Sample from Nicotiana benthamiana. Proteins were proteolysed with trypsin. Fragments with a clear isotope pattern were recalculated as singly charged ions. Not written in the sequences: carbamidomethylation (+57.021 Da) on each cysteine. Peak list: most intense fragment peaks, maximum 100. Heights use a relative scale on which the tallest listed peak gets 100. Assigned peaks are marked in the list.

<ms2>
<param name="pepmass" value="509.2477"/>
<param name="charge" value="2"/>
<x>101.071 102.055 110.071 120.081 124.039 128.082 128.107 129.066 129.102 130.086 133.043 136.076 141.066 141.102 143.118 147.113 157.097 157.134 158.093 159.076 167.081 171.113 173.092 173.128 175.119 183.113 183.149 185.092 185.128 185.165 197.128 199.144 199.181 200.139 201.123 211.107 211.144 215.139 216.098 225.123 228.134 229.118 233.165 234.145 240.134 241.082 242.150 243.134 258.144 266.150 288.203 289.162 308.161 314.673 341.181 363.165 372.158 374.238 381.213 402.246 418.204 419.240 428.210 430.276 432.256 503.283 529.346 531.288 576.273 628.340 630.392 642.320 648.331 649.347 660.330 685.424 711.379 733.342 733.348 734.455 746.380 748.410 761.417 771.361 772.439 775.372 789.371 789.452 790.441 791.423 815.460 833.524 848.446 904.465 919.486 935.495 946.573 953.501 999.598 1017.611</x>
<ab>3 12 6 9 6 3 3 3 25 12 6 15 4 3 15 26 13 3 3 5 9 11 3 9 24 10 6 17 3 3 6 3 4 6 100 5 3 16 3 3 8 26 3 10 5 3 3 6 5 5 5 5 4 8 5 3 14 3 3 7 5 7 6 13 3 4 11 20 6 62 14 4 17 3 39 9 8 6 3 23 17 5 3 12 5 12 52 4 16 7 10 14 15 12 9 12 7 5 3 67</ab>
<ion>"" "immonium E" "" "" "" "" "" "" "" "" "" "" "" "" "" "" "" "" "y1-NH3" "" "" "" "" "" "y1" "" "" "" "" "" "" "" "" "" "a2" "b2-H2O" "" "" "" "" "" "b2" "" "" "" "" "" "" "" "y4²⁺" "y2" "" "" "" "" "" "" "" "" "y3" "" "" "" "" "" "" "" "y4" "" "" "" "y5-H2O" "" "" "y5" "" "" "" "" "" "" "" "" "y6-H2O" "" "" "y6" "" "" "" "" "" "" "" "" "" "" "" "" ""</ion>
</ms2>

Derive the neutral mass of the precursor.
1016.481 Da [(m/z − 1.00728) × 2].

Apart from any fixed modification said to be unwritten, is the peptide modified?
No modifications to list.

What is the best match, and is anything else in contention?
DLEEENLR
Match confidence: firm, 99%

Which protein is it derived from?
Uncharacterized protein LOC104210580 (LOC104210580, A0A1U7V7S8, Nicotiana sylvestris), residues 750 to 757; it is shared, with other genes numbering 1.

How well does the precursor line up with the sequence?
That is an error of +3.3 ppm, since the calculated m/z is 509.2460.

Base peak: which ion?
Identity of m/z 201.123: a2 - the first 2 residues (DL), charge 1+, minus CO.

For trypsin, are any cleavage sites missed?
Missed sites: 0.